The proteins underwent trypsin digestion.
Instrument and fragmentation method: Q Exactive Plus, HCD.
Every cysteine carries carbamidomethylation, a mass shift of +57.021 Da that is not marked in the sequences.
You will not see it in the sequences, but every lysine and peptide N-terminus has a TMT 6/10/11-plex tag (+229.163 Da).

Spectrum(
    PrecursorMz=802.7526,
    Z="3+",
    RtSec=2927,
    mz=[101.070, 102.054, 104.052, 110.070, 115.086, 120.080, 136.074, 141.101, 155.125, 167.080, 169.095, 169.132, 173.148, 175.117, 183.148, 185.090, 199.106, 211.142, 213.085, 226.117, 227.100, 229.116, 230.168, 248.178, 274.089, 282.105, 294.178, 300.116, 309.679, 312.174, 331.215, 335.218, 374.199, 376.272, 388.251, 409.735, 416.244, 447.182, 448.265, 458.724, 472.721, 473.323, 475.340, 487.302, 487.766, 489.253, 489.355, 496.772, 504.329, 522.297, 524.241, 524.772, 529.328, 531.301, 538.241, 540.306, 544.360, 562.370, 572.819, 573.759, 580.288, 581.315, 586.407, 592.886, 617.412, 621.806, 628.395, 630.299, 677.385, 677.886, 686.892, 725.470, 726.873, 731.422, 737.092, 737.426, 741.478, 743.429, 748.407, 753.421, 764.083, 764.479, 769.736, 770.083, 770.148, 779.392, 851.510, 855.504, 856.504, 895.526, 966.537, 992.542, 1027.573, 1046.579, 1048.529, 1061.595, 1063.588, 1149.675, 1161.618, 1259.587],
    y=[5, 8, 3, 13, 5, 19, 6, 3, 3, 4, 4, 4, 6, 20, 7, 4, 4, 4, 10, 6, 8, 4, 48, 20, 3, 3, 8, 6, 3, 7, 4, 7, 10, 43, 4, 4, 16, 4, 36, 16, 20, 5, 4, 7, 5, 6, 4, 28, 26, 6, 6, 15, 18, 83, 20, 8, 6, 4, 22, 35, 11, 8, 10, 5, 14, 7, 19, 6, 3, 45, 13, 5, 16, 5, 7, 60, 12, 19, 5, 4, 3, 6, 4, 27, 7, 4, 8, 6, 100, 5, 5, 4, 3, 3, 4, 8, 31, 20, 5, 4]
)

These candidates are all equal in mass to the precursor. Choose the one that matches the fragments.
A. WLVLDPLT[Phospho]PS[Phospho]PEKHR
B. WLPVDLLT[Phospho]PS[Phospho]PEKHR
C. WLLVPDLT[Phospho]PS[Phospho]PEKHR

A
b and y ions matched: 11 for A, 8 for B and 9 for C.

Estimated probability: 99%
Ions assigned:
175.12,y1
312.17,y2
335.22,y3(2+)
895.53,y5
448.27,y5(2+)
580.29,y7(2+)
416.24,b1
529.33,b2
628.40,b3
741.48,b4
856.50,b5
1061.60,y7-H3PO4
531.30,y7-H3PO4(2+)
621.81,y8-H3PO4(2+)
726.87,y10-H3PO4(2+)
1149.68,b8-H3PO4
388.25,a1
770.08,p-H3PO4(3+)
102.05,imm E
110.07,imm H
230.17,tag ion